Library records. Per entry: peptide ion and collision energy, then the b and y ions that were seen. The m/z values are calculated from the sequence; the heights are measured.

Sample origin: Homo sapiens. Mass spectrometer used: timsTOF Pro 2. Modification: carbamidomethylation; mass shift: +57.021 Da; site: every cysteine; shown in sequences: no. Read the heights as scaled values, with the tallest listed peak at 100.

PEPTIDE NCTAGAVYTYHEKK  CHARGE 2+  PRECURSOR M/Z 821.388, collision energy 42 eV
575.224 56 b6
674.293 96 b7
704.373 89 y5
805.420 11 y6
968.484 30 y7
1067.552 22 y8
1101.467 78 b10
1195.611 100 y10
1266.648 73 y11
1367.695 44 y12

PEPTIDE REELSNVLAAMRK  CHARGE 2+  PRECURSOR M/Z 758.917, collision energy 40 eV
286.151 100 b2
615.310 39 b5
689.413 56 y6
729.353 41 b6
788.481 48 y7
828.421 32 b7
989.556 20 y9
1012.542 35 b9
1083.579 18 b10
1102.640 14 y10
1360.725 46 y12

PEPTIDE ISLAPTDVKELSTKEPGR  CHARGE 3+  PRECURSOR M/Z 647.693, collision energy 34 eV
314.207 19 b3
329.193 17 y3
444.251 31 y8^2
458.236 25 y4
572.820 30 y10^2
586.331 20 y5
622.354 25 y11^2
679.867 18 y12^2
687.378 28 y6
698.372 36 b7
730.391 26 y13^2
774.410 19 y7
778.918 100 y14^2
814.436 28 y15^2
870.978 21 y16^2
887.495 3 y8
914.494 51 y17^2
1016.537 19 y9
1144.632 13 y10
1243.700 10 y11
1358.727 7 y12

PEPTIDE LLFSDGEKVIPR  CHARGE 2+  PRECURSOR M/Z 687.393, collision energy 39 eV
227.175 100 b2
272.172 43 y2
385.256 38 y3
484.324 18 y4
576.303 25 b5
612.419 65 y5
741.462 14 y6
762.367 4 b7
798.483 24 y7
913.510 43 y8
1000.542 27 y9
1147.611 25 y10

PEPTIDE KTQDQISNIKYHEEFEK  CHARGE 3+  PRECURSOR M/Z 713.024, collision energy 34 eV
276.155 62 y2
409.688 88 y6^2
423.224 53 y3
473.235 53 b4
491.219 64 y7^2
552.266 52 y4
555.267 62 y8^2
601.294 57 b5
611.809 14 y9^2
660.351 73 b11^2
681.309 34 y5
712.346 46 y11^2
714.378 47 b6
728.881 62 b12^2
768.888 58 y12^2
793.402 53 b13^2
801.410 42 b7
818.368 63 y6
832.918 37 y13^2
857.923 72 b14^2
890.431 48 y14^2
915.453 40 b8
954.460 53 y15^2
981.431 100 y7
995.979 39 b16^2
1004.984 67 y16^2
1028.537 55 b9
1109.526 38 y8
1156.632 64 b10
1319.695 43 b11
1423.685 15 y11

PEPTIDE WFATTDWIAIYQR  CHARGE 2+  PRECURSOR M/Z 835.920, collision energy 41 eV
303.178 28 y2
334.155 64 b2
405.192 27 b3
466.241 77 y3
506.240 39 b4
579.325 76 y4
607.287 35 b5
650.362 100 y5
722.314 29 b6
763.446 68 y6
908.394 23 b7
949.525 28 y7
1021.478 23 b8
1064.552 31 y8
1092.515 23 b9
1165.600 81 y9
1205.599 22 b10
1266.648 53 y10
1337.685 27 y11
1368.662 19 b11
1484.753 19 y12

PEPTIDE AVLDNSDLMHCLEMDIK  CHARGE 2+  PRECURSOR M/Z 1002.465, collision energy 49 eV
375.224 87 y3
506.264 93 y4
635.307 67 y5
715.326 56 b7
828.410 49 b8
908.422 100 y7
1045.480 84 y8
1176.521 44 y9
1256.540 73 b11
1404.632 56 y11
1498.667 10 b13

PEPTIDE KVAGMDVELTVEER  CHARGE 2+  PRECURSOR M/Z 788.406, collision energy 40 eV
433.204 80 y3
487.270 54 b5
602.297 41 b6
633.320 45 y5
701.365 67 b7
746.404 79 y6
830.408 72 b8
875.447 48 y7
943.492 41 b9
974.515 28 y8
1089.542 42 y9
1143.608 24 b11
1220.583 100 y10
1272.650 56 b12
1277.604 48 y11
1348.641 52 y12
1447.710 8 y13

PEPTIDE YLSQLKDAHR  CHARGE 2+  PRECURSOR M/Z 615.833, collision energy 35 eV
277.155 58 b2
364.187 52 b3
383.215 49 y3
498.242 50 y4
605.329 38 b5
626.337 62 y5
739.421 58 y6
848.451 13 b7
867.480 41 y7
919.488 12 b8
954.512 46 y8
1056.547 34 b9
1067.596 100 y9

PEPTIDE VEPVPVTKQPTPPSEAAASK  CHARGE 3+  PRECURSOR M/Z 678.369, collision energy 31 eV
229.118 34 b2
326.171 63 b3
425.239 25 b4
429.222 81 y9^2
522.292 19 b5
528.272 44 y11^2
538.311 29 b10^2
656.349 37 y13^2
706.873 26 y14^2
722.408 37 b7
756.407 25 y15^2
760.384 27 y8
804.933 100 y16^2
850.503 28 b8
854.467 23 y17^2
857.436 29 y9
902.994 41 y18^2
958.484 14 y10
978.562 19 b9
1055.537 22 y11
1176.662 10 b11
1183.595 28 y12

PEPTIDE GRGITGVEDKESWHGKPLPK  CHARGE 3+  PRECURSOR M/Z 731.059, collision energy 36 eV
244.166 56 y2
454.302 52 y4
485.283 53 b5
571.794 76 b11^2
582.397 15 y5
615.310 53 b12^2
639.419 39 y6
641.373 60 b7
653.867 38 y11^2
708.349 57 b13^2
770.416 73 b8
776.478 15 y7
776.879 15 b14^2
805.390 35 b15^2
869.437 39 b16^2
885.442 16 b9
961.013 47 y17^2
962.557 44 y8
974.505 100 b18^2
1013.537 56 b10
1049.589 8 y9
1178.632 36 y10
1229.612 59 b12
1415.691 63 b13

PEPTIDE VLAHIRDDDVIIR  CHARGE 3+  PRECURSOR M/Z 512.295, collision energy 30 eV
403.238 100 b7^2
500.355 57 y4
626.344 45 y10^2
661.862 56 y11^2
718.404 66 y12^2
730.409 34 y6
1035.522 51 b9

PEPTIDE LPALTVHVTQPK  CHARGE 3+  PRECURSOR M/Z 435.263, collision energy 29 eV
282.181 28 b3
355.203 91 y6^2
455.261 78 y8^2
473.272 96 y4
511.803 100 y9^2
572.340 58 y5
595.381 39 b6
595.848 52 y11^2
709.399 44 y6
808.468 66 y7
909.515 93 y8
1022.599 48 y9
1093.636 26 y10
1190.689 8 y11

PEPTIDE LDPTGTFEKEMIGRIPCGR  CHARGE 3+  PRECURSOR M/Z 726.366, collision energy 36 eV
408.219 70 y7^2
427.219 51 b4
489.224 49 y4
530.281 84 y9^2
594.802 53 y10^2
602.308 38 y5
723.371 52 y12^2
732.356 40 b7
758.409 32 y6
788.395 73 b14^2
796.905 94 y13^2
815.430 68 y7
847.429 37 y14^2
875.940 100 y15^2
893.464 22 b16^2
926.464 37 y16^2
974.990 42 y17^2
1032.504 63 y18^2